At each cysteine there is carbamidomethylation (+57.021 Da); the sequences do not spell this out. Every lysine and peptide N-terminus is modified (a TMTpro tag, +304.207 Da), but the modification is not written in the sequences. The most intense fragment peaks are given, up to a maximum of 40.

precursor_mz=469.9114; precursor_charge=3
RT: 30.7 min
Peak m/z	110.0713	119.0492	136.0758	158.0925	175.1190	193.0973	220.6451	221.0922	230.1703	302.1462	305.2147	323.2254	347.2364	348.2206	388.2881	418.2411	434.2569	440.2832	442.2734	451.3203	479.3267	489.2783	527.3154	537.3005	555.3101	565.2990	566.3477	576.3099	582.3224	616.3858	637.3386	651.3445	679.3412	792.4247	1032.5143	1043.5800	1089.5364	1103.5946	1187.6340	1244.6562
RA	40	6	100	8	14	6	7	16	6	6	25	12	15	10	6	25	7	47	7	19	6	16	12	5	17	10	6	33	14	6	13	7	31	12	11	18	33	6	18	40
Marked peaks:
m/z 175.12: y1 +R
m/z 418.24: y4 +VSG
m/z 489.28: y5 +A
m/z 576.31: y6 +S
m/z 582.32: b3 +YGG
m/z 158.09: y1-NH3
m/z 302.15: y3-NH3
m/z 651.34: b4-H2O
m/z 440.28: a1
m/z 136.08: imm. Y
m/z 305.21: tag ion
Ranking:
1. YGGSYSAVSGR (confident, 99%)
Modified residues: only the fixed ones | Chemical formula: C55[13C]7H95N15[15N]2O20 | Calculated monoisotopic mass: 1406.7115 Da | Cleavages seen: 5 of 10 | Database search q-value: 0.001

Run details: Sample source (organism): Rattus norvegicus. Recorded for this sample: material: hippocampus; time: young adult (8 weeks old at start); tmt mix: ethanol gavage and water gavage rats; fraction: 4. Digestion of the proteins employed trypsin. The experiment used Q Exactive HF as its mass spectrometer.